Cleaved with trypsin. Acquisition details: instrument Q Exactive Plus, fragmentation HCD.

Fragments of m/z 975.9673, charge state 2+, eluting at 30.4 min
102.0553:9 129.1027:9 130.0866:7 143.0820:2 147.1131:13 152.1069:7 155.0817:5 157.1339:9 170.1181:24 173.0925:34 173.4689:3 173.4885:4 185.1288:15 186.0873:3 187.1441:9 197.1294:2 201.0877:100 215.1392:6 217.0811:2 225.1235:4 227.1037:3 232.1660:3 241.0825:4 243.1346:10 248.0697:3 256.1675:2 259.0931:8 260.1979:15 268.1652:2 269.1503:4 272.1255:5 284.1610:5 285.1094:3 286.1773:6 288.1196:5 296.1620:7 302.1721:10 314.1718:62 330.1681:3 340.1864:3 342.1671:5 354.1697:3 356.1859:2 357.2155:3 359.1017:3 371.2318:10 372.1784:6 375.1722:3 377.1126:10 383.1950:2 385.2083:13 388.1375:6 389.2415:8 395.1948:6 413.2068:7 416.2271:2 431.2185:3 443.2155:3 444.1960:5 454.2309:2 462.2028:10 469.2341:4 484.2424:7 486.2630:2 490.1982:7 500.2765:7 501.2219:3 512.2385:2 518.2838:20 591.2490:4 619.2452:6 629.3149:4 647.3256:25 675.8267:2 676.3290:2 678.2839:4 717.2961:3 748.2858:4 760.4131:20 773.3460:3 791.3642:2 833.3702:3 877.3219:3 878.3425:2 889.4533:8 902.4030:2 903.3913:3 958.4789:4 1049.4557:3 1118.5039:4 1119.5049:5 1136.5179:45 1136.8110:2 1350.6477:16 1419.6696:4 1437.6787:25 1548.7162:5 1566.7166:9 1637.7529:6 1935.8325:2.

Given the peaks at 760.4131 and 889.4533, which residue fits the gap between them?
The gap equals 129.0402 and corresponds to glutamate (E), which has a residue mass of 129.0426.

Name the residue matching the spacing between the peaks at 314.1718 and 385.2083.
That is a gap of 71.0365, so it matches alanine (A) (residue mass 71.0371).

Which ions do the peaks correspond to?
147.11,y1
260.20,y2
389.24,y3
518.28,y4
647.33,y5
760.41,y6
889.45,y7
1136.52,y9
1350.65,y10
675.83,y10^2+
1437.68,y11
1566.72,y12
1637.75,y13
201.09,b2
314.17,b3
385.21,b4
129.10,y1-18
130.09,y1-17
371.23,y3-18
500.28,y4-18
629.31,y5-18
958.48,y8-18
1118.50,y9-18
1419.67,y11-18
1548.72,y12-18
296.16,b3-18
173.09,a2
286.18,a3
357.22,a4
157.13,internal LA-28
185.13,internal LA
215.14,internal EL-28
217.08,internal ES
225.12,internal EL-18
241.08,internal EE-18
243.13,internal EL
248.07,internal C(cam)S
259.09,internal EE
284.16,internal SK(hib)-18
288.12,internal AES
302.17,internal SK(hib)
330.17,internal SEL
354.17,internal ELE-18
359.10,internal C(cam)SE-18
372.18,internal ELE
375.17,internal K(hib)C(cam)
377.11,internal C(cam)SE
388.14,internal EEE
443.22,internal ELAE
462.20,internal SK(hib)C(cam)
490.20,internal C(cam)SEL
501.22,internal ELEE
591.25,internal ESK(hib)C(cam)
102.06,E immonium
676.33,y10^2+ iso1

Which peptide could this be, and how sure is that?
AELAESK(hib)C(cam)SELEEELK [90%]

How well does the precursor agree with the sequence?
From the calculated m/z, 975.9643, an error of +3.1 ppm follows.

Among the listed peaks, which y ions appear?
y1, y2, y3, y4, y5, y6, y7, y9, y10, y11, y12 and y13.

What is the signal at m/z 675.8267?
The peak at m/z 675.8267 belongs to y10^2+, i.e. the last 10 residues (KCSELEEELK), charge 2+.